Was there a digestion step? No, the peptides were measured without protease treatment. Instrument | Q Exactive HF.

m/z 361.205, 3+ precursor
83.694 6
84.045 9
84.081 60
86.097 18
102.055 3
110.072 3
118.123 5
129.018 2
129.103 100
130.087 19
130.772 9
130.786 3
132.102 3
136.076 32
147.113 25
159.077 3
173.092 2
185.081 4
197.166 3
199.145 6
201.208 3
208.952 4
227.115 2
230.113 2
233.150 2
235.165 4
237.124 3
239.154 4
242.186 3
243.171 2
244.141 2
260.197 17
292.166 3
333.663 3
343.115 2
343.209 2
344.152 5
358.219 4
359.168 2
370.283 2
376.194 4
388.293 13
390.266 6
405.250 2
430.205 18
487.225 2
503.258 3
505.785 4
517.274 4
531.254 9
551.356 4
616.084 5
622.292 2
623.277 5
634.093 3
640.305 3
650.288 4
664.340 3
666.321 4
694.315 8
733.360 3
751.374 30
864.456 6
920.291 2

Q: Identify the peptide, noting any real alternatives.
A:
#1 ASRDTYKLK (0.99)

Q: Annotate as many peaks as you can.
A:
y1	147.113
y2	260.197
y3	388.293
y4	551.356
y8++	505.785
b2	159.077
b4	430.205
b5	531.254
b6	694.315
y1-H2O	129.103
y1-NH3	130.087
y2-H2O	242.186
y2-NH3	243.171
y3-H2O	370.283
a5	503.258
a6	666.321
SRD internal	359.168
YKL internal	405.250
immonium K-NH3	84.081
immonium L/I	86.097
immonium Y	136.076